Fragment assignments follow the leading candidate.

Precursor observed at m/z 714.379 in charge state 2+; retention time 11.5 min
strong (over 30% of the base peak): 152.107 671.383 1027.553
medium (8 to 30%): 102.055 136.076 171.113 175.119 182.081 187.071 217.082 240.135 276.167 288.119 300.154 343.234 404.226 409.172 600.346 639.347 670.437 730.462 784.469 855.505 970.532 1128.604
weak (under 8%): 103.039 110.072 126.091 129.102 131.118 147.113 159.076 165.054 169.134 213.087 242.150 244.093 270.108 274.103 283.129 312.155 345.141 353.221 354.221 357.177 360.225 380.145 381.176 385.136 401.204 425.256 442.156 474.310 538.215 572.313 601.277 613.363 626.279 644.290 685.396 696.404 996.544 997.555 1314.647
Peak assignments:
* 102.06 = imm E
* 171.11 = b2
* 175.12 = y1
* 244.09 = int. GDA
* 270.11 = int. GET-H2O
* 274.10 = int. TGD
* 276.17 = y2
* 288.12 = int. GET
* 300.15 = b3
* 345.14 = int. GETG
* 357.18 = int. GDAI
* 401.20 = b4
* 404.23 = y3
* 600.35 = y4
* 626.28 = b7-H2O
* 644.29 = b7
* 671.38 = y5
* 784.47 = y6
* 855.51 = y7
* 970.53 = y8
* 1027.55 = y9
* 1128.60 = y10
Matches:
1. LGETGDAIAK(cr)QTR (0.99)
PTMs: crotonylation on K10
Chemical formula: C60H102N18O22
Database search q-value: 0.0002
Source protein: Uncharacterized protein YqjD (yqjD, P64583)
Species: Escherichia coli
Neutral mass: 1426.743 Da
Order taken from the database: L1-G2

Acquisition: The sample was prepared from Escherichia coli. Whole-cell protein digested with trypsin; crotonyl-lysine peptides enriched with anti-crotonyl resin; nanoLC on a 15 cm C18 column with a 40 min gradient; NSI Q Exactive Plus MS/MS. Sample details: material: whole-cell protein; genotype: wild type; extract: crotonyl-lysine peptide enrichment. Digested with trypsin. Note that fragmentation was by HCD.